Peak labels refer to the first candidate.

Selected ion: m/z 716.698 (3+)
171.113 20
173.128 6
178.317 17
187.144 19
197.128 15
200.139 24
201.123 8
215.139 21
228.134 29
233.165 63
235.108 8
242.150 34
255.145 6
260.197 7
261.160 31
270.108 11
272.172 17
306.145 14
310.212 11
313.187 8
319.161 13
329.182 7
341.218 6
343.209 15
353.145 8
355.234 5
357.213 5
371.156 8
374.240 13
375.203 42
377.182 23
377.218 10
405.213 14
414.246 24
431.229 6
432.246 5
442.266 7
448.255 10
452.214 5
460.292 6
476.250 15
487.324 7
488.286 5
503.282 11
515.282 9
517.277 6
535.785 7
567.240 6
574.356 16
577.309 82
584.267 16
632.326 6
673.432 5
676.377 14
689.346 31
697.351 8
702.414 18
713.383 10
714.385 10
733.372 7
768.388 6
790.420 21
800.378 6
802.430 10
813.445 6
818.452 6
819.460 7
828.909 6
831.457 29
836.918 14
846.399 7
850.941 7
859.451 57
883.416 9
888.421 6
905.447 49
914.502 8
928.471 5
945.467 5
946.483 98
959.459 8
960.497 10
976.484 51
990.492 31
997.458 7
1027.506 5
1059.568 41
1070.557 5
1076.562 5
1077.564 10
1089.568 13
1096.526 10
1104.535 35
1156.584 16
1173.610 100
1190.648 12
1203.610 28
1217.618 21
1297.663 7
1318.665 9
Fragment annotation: 272.172 is y2+, 343.209 is y3+, 414.246 is y4+, 577.309 is y5+, 676.377 is y6+, 790.420 is y7+, 905.447 is y8+, 976.484 is y9+, 1089.568 is y10+, 1203.610 is y11+, 836.918 is y16++, 171.113 is b2+, 242.150 is b3+, 405.213 is b4+, 476.250 is b5+, 846.399 is b9+, 945.467 is b10+, 255.145 is y2-NH3+, 888.421 is y8-NH3+, 959.459 is y9-NH3+, 377.218 is a4+, 448.255 is a5+, 270.108 is int PGD, 306.145 is int AAY, 371.156 is int PGDT, 377.182 is int NVY, 584.267 is int PGDTVN
Best candidate: VAAYAPGDTVNLADNVYAAPR
ID confidence: firm, 99%
Formula: C95H146N26O31
Backbone bonds with an ion: 15 of 20
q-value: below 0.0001
Precursor neutral mass: 2147.072 Da
Another precursor seems to contribute: ITLNMGLGEAIGDK (2+, m/z 716.38): 215.139 is b2+, 319.161 is y3+, 432.246 is y4+, 442.266 is b4+, 503.282 is y5+, 632.326 is y6+, 689.346 is y7+, 802.430 is y8+, 859.451 is y9+, 990.492 is y10+, 1104.535 is y11+, 1217.618 is y12+, 1318.665 is y13+

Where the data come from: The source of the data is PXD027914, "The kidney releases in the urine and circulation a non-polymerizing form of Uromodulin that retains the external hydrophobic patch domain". The sample: organism: Homo sapiens; method: Orbitrap Fusion Lumos, trypsin digest, EThcD. Enzyme: trypsin. Fragmentation technique: HCD.